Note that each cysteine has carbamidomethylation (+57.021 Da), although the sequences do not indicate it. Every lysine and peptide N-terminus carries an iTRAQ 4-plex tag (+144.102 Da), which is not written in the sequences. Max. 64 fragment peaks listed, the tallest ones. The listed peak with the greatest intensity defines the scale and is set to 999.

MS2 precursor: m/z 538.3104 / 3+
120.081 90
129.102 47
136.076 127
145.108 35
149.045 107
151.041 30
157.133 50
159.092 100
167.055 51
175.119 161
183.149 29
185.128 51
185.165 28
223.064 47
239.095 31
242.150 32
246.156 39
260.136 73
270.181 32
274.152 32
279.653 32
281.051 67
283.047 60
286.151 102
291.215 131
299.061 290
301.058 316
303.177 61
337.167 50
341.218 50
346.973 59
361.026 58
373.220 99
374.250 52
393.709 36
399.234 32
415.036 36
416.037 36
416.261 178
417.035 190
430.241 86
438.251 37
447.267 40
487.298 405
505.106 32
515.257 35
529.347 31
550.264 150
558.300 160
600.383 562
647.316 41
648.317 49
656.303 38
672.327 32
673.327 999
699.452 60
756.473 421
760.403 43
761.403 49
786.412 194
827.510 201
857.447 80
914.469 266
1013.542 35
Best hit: DLGQDLAGVIAIQR
Match confidence: 0.99
Mods: only the fixed ones; Chemical formula: C67[13C]3H121N20[15N]O22; Calculated mass: 1611.9066 Da; Mass error: +1.7 ppm; Bonds covered: 13 of 13; Protein's organism: Mus musculus; Observed mass: 1611.909 Da; Residues the ladder does not order: none
Ions assigned:
y1 +R	175.119
y2 +Q	303.177
y3 +I	416.261
y4 +A	487.298
y5 +I	600.383
y6 +V	699.452
y7 +G	756.473
y8 +A	827.510
b1 +D	260.136
b2 +L	373.220
b3 +G	430.241
b4 +Q	558.300
b5 +D	673.327
b6 +L	786.412
b7 +A	857.447
b8 +G	914.469
b9 +V	1013.542
y2-NH3	286.151
y3-NH3	399.234
b5-NH3	656.303
internal LA-CO	157.133
internal LA	185.128
internal IQ	242.150
internal GVI	270.181
internal LAGV	341.218
tag ion	145.108

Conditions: Organism: Mus musculus. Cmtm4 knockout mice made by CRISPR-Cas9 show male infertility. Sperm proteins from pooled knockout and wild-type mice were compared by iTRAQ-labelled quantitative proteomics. Conditions of this sample: material: sperm; itraq mix: Cmtm4 knockout and wild type. The peptides result from digestion with trypsin. Spectrometer: Q Exactive.